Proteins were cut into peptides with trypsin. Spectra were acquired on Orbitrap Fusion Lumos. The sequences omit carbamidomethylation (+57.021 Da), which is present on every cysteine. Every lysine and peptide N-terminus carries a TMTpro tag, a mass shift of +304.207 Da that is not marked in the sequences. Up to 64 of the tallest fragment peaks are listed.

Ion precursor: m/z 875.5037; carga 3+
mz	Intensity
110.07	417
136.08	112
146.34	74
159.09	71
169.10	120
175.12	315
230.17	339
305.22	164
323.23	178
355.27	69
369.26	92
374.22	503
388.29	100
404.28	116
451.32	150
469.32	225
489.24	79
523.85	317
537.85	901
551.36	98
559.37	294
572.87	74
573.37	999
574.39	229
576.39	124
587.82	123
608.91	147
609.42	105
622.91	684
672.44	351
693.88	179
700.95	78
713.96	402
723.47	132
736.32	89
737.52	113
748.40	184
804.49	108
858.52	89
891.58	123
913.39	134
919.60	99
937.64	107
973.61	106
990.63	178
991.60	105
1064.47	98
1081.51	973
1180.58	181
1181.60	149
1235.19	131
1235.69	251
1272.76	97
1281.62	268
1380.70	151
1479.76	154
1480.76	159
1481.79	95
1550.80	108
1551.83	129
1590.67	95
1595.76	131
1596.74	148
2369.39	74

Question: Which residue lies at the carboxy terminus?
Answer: Arginine [R].

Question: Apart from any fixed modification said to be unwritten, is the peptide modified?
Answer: None to report.

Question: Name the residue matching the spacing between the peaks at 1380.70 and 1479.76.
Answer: The interval measures 99.06 and matches valine (V), residue mass 99.07.

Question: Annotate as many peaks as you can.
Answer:
- 175.12: y1 +R
- 374.22: y3 +AQ
- 489.24: y4 +D
- 1081.51: y9
- 1180.58: y10 +V
- 1281.62: y11 +T
- 1380.70: y12 +V
- 1479.76: y13 +V
- 1550.80: y14 +A
- 737.52: b1 +K
- 369.26: b1(2+)
- 937.64: b3 +VT
- 469.32: b3(2+)
- 537.85: b4(2+) +H
- 573.37: b5(2+) +A
- 622.91: b6(2+) +V
- 672.44: b7(2+) +V
- 1064.47: y9-NH3
- 713.96: b8-H2O(2+)
- 169.10: int PA
- 110.07: imm. H
- 136.08: imm. Y
- 305.22: cleaved tag
- 1480.76: y13+i

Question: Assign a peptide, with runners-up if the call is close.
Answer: KVTHAVVTVPAYFNDAQR
Confidence in the match: very strong

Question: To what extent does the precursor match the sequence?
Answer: Calculated m/z: 875.4983; error: +6.1 ppm.